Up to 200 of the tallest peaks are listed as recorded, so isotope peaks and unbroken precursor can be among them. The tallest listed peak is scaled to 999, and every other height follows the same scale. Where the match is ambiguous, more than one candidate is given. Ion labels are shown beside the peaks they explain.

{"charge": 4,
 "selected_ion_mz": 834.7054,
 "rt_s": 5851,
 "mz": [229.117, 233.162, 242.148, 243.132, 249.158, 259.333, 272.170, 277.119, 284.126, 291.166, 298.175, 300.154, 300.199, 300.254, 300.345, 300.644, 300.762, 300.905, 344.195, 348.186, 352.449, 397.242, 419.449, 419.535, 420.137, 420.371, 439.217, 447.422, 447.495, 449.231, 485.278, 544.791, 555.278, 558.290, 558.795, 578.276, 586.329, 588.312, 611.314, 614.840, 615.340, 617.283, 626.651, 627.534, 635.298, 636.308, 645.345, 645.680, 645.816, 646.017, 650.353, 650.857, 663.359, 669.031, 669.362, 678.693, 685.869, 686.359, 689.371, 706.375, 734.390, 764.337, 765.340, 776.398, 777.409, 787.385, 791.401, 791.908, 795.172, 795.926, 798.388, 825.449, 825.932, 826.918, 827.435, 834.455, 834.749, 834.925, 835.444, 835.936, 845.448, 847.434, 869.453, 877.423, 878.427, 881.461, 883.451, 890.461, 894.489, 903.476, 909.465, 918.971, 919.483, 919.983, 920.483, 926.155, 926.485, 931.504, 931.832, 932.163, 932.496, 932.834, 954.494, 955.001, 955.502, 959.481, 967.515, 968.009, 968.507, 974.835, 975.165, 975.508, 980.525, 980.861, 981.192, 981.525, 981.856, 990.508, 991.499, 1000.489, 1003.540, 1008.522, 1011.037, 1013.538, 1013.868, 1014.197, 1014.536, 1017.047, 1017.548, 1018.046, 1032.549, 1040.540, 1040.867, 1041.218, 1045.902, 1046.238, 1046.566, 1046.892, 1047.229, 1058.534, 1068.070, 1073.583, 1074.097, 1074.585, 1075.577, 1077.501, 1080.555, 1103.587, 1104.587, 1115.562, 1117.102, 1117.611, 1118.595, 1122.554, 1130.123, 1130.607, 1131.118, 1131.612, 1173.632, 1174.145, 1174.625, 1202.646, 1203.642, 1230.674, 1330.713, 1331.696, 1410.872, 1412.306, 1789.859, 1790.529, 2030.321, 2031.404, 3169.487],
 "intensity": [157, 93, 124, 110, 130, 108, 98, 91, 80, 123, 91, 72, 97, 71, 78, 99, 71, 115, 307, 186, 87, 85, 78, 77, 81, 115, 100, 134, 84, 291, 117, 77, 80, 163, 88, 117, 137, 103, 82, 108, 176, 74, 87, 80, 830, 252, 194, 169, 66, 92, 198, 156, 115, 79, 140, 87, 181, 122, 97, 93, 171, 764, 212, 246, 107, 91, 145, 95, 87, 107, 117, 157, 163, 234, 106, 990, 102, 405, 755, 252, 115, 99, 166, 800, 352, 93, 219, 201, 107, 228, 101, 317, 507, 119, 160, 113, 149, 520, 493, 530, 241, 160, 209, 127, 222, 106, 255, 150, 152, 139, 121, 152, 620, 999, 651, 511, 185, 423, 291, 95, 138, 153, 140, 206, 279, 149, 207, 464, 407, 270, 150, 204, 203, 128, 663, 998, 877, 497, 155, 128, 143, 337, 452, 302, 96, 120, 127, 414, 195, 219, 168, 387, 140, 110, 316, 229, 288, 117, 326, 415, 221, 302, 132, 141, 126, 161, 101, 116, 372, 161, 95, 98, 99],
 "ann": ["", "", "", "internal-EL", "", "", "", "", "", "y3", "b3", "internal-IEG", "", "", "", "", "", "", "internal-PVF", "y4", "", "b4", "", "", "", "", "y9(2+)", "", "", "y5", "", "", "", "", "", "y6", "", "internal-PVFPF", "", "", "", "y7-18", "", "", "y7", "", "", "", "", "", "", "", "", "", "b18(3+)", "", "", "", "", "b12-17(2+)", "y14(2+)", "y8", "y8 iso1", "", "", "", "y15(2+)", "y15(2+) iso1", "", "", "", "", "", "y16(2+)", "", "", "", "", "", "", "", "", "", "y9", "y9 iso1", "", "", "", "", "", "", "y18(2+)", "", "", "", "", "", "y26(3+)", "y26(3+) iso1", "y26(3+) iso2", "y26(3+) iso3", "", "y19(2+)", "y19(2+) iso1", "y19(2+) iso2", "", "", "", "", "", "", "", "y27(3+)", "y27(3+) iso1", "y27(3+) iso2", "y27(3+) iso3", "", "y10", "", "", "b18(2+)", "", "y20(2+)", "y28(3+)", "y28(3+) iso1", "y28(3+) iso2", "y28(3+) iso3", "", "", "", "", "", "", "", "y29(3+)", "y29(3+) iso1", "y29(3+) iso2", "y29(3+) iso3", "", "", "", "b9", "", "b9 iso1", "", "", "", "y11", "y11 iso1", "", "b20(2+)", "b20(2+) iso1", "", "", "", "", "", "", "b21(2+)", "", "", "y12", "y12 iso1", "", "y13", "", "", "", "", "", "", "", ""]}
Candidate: SLPVFPFREELLAAIANHQVLIIEGETGSGK
Est. probability: 0.99
Mods: none
Error: -0.0 ppm
Bond coverage: 22 of 30
Observed mass: 3334.792 Da

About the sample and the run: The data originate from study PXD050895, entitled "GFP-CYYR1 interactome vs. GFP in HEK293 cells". The sample originates from Homo sapiens. Sample details: strain: HEK293; material: cell lysate; extract: GFP-Trap affinity pull-down. Peptides were generated by digestion with trypsin. Mass spectrometer: Q Exactive HF-X. Fragmentation method: HCD.